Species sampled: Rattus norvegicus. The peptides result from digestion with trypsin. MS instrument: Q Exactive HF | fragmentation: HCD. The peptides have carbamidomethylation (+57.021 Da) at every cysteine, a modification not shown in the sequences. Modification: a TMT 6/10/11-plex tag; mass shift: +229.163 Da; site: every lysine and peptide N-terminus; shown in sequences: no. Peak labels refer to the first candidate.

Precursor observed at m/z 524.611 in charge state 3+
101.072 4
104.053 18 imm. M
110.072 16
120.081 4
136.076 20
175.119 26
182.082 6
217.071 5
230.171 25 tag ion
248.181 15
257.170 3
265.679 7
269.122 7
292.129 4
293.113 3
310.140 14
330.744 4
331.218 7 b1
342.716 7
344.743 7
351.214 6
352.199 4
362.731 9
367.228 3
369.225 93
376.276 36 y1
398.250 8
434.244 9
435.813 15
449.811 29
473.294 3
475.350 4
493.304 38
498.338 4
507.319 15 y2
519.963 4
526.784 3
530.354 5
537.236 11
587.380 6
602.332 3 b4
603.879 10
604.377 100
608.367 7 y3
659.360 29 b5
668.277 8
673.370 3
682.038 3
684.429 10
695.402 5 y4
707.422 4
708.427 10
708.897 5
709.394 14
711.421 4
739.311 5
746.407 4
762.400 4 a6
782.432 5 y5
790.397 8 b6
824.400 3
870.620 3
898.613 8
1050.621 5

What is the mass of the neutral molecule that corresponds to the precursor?
It comes to 1570.811 Da, via (m/z − 1.00728) × 3.

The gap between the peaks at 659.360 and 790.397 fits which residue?
Delta = 131.037; match: methionine (M) (residue mass 131.040).

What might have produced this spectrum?
TPSSGMSSTMK
Probability: 0.99

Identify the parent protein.
E3 ubiquitin-protein ligase UBR4 (Ubr4, Q2TL32), residues 1732 to 1742; it is shared, with other genes numbering 1.

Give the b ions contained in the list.
b1, b4, b5 and b6.